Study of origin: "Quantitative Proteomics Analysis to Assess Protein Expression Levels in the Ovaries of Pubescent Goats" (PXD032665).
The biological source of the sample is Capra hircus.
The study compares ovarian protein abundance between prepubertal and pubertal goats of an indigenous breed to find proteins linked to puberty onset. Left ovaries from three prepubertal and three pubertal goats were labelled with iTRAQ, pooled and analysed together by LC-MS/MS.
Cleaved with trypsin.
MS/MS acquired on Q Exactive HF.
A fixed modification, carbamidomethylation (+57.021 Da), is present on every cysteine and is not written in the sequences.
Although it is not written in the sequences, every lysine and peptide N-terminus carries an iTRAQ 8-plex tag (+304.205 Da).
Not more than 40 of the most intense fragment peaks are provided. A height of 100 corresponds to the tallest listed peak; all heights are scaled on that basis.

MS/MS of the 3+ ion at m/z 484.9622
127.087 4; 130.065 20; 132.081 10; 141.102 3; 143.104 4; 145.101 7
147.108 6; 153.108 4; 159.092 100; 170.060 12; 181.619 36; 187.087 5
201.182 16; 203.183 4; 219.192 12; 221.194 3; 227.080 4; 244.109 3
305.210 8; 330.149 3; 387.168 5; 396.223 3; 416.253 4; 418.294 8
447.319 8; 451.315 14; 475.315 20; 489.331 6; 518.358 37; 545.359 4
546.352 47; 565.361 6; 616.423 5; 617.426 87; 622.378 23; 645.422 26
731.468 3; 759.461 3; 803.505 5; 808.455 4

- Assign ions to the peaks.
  {"546.35": "b3", "518.36": "a3", "622.38": "y3", "475.32": "b2", "451.32": "y1", "305.21": "cleaved tag", "447.32": "a2", "565.36": "y2"}

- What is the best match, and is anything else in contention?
  GLAGEVGNK [very likely, 90%]

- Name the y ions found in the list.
  y1, y2 and y3.

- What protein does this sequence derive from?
  Collagen alpha-2(VI) chain (COL6A2, A0A8C2NYL9), residues 462 to 470.

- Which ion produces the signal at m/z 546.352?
  m/z: 546.352 | Ion: b3 | Description: the first 3 residues (GLA), charge 1+

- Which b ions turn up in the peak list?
  b2 and b3.